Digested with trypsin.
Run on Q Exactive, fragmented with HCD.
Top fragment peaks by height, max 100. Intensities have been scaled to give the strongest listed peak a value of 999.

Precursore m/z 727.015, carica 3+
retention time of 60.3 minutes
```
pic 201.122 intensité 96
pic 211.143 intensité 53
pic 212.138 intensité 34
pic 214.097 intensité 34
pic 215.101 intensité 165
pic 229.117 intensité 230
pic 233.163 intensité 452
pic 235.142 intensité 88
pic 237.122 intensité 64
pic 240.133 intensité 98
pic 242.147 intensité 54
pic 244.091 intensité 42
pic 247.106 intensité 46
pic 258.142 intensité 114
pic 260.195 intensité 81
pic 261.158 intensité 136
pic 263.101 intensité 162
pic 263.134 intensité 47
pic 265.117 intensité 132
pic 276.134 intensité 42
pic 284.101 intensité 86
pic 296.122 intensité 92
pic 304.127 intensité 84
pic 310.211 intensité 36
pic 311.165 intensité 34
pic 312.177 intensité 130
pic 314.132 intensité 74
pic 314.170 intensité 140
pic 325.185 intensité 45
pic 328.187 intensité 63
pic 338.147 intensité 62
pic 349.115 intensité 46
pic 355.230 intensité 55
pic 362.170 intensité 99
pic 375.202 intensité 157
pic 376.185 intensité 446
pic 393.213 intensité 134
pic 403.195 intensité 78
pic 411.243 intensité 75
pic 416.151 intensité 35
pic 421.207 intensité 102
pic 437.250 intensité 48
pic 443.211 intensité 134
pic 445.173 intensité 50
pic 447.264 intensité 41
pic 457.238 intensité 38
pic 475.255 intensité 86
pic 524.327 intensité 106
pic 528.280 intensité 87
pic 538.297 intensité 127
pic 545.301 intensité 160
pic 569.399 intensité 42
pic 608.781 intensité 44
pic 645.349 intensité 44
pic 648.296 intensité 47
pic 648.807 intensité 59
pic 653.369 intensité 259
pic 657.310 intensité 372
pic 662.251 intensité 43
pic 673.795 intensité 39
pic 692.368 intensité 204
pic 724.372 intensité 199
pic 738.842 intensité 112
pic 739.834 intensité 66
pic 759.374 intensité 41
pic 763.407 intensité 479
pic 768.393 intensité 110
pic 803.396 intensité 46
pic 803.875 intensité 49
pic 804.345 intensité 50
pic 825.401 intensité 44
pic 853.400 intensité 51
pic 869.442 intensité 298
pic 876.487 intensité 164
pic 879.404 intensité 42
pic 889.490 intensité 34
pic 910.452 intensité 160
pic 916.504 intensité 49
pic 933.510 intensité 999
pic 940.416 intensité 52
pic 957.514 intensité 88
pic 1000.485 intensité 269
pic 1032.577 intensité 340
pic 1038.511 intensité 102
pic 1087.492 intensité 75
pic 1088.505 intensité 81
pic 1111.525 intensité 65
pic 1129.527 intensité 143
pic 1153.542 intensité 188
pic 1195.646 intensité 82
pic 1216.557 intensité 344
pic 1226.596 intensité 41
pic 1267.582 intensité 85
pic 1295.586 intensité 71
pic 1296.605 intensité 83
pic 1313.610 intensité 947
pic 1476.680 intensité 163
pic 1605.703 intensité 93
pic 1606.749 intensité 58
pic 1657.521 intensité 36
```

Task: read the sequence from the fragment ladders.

The precursor at m/z 727.015 with charge 3+ has a neutral mass of 2178.023 Da.

y series read C-terminus first; origin at water plus a proton (19.018):
y2 312.177: +293.159 = possibly H + R
y3 411.243: +99.066 = V
y4 524.327: +113.084 = L/I
y5 653.369: +129.042 = E
y6 768.393: +115.024 = D
y7 869.442: +101.049 = T
y8 1000.485: +131.043 = M
y9 1129.527: +129.042 = E
y10 1216.557: +87.030 = S
y11 1313.610: +97.053 = P
y12 1476.680: +163.070 = Y
y13 1605.703: +129.023 = E
From the end of the y ladder to the whole peptide (MH+): 573.33 = a stretch of undetermined residues

The b series goes from the N-terminus, and its starting value is a proton (1.007):
b2 261.158: +260.151 = possibly F + L/I
b3 376.185: +115.027 = D
b4 475.255: +99.070 = V

Given the precursor mass, the b ion at 475.255 and the y ion at 1605.703 break bonds that are 99.08 apart: V

Result: <260.151>DVVEYPSEMTDELV<293.159>, incomplete where a mass is shown. L stands for leucine or isoleucine, which have the same mass.

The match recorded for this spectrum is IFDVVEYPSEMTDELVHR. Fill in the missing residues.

The gap of 260.151 is IF, calculated 260.152.
The gap of 293.159 is HR, calculated 293.160.
Calculated mass 2178.030 Da; observed 2178.023 Da.

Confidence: confident, 99%
Annotation: 312.177 = y2; 411.243 = y3; 524.327 = y4; 653.369 = y5; 768.393 = y6; 869.442 = y7; 1000.485 = y8; 1129.527 = y9; 1216.557 = y10; 608.781 = y10(2+); 1313.610 = y11; 657.310 = y11(2+); 1476.680 = y12; 738.842 = y12(2+); 1605.703 = y13; 261.158 = b2; 376.185 = b3; 475.255 = b4; 1111.525 = y9-H2O; 1295.586 = y11-H2O; 648.296 = y11-H2O(2+); 457.238 = b4-H2O; 233.163 = a2; 296.122 = int PSE-H2O; 314.132 = int PSE; 314.170 = int DVV; 328.187 = int VVE; 362.170 = int FDV; 443.211 = int DVVE; 445.173 = int PSEM